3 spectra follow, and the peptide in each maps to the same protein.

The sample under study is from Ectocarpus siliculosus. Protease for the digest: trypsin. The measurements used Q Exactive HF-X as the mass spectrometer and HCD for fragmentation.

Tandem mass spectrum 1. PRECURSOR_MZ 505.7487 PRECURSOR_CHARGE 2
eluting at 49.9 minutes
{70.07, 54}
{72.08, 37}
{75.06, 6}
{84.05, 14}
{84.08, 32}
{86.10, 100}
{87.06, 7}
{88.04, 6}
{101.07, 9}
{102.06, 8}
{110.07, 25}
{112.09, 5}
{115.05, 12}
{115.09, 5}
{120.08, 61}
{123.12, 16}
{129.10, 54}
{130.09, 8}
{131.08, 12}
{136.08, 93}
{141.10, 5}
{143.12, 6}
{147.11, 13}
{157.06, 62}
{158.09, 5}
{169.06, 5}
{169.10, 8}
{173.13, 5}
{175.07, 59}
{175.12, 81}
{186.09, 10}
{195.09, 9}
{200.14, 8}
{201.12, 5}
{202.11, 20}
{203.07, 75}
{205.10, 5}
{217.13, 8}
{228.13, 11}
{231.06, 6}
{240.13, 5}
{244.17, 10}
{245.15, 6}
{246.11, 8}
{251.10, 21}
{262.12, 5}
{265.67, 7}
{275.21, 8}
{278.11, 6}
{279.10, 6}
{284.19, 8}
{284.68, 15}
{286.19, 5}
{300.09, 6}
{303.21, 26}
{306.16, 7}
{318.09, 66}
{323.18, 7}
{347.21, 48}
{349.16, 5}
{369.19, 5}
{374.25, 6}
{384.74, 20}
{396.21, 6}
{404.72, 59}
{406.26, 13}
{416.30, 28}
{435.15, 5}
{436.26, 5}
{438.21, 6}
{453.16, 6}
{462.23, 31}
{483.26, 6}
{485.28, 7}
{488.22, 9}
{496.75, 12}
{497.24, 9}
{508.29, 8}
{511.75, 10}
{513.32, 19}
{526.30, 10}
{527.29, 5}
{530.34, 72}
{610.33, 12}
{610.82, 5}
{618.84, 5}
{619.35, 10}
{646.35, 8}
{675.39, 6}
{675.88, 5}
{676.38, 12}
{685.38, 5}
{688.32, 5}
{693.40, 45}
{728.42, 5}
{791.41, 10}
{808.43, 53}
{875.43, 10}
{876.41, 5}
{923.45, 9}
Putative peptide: SDDYNLKR
ID confidence: 0.99
Ion assignments: 84.08 (Imm-K-17) | 86.10 (Imm-L/I) | 87.06 (Imm-N) | 88.04 (Imm-D) | 112.09 (Imm-R-17) | 136.08 (Imm-Y) | 158.09 (y1-17) | 175.07 (a2) | 175.12 (y1) | 200.14 (internal-NL-28) | 203.07 (b2) | 228.13 (internal-NL) | 231.06 (internal-DD) | 251.10 (internal-DY-28) | 265.67 (y4(2+)) | 278.11 (internal-YN) | 279.10 (internal-DY) | 286.19 (y2-17) | 300.09 (b3-18) | 303.21 (y2) | 318.09 (b3) | 347.21 (y5(2+)) | 396.21 (y6-17(2+)) | 404.72 (y6(2+)) | 416.30 (y3) | 462.23 (y7(2+)) | 496.75 (p-18(2+)) | 497.24 (p-17(2+)) | 513.32 (y4-17) | 530.34 (y4) | 676.38 (y5-17) | 693.40 (y5) | 791.41 (y6-17) | 808.43 (y6) | 923.45 (y7)

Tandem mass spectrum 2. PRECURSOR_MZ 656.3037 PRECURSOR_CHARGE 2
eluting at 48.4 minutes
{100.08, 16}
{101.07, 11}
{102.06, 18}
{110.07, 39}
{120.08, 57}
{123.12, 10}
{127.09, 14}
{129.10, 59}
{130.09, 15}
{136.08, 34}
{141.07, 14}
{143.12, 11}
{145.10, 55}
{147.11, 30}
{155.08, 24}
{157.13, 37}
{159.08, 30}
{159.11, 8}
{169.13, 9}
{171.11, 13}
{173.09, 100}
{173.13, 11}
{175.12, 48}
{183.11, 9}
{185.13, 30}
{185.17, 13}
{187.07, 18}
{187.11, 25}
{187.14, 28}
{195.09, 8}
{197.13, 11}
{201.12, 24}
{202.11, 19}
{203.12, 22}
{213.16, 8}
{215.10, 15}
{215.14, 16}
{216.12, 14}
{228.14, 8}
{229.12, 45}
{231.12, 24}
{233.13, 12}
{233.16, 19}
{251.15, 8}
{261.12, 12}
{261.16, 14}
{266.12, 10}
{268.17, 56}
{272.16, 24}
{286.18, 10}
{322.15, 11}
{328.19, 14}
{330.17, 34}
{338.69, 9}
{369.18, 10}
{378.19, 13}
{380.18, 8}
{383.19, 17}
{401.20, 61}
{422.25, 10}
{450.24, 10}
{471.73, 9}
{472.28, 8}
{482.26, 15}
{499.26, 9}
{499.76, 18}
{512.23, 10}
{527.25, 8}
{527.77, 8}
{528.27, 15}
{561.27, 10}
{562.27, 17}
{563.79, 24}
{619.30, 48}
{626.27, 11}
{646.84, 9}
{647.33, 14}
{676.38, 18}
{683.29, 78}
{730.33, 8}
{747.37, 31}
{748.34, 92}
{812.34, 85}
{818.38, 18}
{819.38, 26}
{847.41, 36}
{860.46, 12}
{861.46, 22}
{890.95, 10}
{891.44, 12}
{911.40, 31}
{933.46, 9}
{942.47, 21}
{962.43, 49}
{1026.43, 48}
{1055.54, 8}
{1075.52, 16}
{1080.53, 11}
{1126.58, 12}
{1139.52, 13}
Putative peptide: ATLDVEGNW[+3.9949]M[+15.9949]R
ID confidence: 0.90
Ion assignments: 102.06 (Imm-E) | 145.10 (a2) | 155.08 (b2-18) | 173.09 (b2) | 175.12 (y1) | 268.17 (b3-18) | 286.18 (b3) | 322.15 (y2) | 328.19 (internal-LDV) | 330.17 (internal-TLD) | 383.19 (b4-18) | 401.20 (b4) | 482.26 (b5-18) | 512.23 (y3) | 562.27 (y4-64) | 619.30 (y5-64) | 626.27 (y4) | 683.29 (y5) | 748.34 (y6-64) | 812.34 (y6) | 847.41 (y7-64) | 911.40 (y7) | 962.43 (y8-64) | 1026.43 (y8) | 1075.52 (y9-64) | 1139.52 (y9)

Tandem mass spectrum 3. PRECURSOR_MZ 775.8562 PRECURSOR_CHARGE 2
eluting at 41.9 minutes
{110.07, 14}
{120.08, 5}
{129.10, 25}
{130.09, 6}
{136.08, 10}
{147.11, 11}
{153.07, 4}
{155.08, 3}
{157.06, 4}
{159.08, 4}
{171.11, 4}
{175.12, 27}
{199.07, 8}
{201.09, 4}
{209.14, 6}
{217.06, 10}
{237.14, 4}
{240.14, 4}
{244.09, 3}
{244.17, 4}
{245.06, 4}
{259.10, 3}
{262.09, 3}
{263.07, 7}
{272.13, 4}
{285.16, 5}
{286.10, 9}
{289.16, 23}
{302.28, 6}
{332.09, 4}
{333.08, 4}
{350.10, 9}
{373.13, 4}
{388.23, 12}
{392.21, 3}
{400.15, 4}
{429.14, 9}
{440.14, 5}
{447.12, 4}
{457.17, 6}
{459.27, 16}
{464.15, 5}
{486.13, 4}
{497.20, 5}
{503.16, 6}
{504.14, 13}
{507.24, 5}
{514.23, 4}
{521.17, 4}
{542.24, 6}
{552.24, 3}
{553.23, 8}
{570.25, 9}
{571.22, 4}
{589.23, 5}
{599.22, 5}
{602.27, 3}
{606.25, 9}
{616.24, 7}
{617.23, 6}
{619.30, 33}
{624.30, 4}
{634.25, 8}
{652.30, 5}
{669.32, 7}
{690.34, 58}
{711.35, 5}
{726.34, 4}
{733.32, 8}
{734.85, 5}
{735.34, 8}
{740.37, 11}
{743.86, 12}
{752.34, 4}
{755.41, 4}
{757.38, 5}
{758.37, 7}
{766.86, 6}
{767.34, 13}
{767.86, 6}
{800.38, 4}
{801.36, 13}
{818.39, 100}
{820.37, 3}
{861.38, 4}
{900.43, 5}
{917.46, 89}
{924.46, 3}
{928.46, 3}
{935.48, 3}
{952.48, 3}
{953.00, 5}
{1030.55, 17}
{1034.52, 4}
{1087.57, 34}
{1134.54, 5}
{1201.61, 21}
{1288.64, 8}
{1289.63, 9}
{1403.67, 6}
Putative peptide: M[+15.9949]N[+0.9840]SNGLVQAC[+57.0215]AVNR
ID confidence: 0.98
Ion assignments: 171.11 (internal-GL) | 175.12 (y1) | 199.07 (b2-64) | 245.06 (b2-18) | 259.10 (internal-SNG) | 263.07 (b2) | 272.13 (y2-17) | 285.16 (internal-NGL) | 286.10 (b3-64) | 289.16 (y2) | 332.09 (b3-18) | 333.08 (b3-17) | 350.10 (b3) | 388.23 (y3) | 400.15 (b4-64) | 447.12 (b4-17) | 457.17 (b5-64) | 459.27 (y4) | 464.15 (b4) | 503.16 (b5-18) | 504.14 (b5-17) | 521.17 (b5) | 570.25 (b6-64) | 602.27 (y5-17) | 616.24 (b6-18) | 617.23 (b6-17) | 619.30 (y5) | 634.25 (b6) | 669.32 (b7-64) | 690.34 (y6) | 733.32 (b7) | 743.86 (p-64(2+)) | 767.34 (p-17(2+)) | 801.36 (y7-17) | 818.39 (y7) | 861.38 (b8) | 900.43 (y8-17) | 917.46 (y8) | 1030.55 (y9) | 1087.57 (y10) | 1201.61 (y11) | 1288.64 (y12) | 1289.63 (y12 13C) | 1403.67 (y13)

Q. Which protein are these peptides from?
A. Voltage dependent anion channel (VDAC, D8LG27).

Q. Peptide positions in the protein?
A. SDDYNLKR (66-73), ATLDVEGNWMR (165-175), MNSNGLVQACAVNR (278-291).

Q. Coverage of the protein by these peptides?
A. 10% (33 of 320 residues).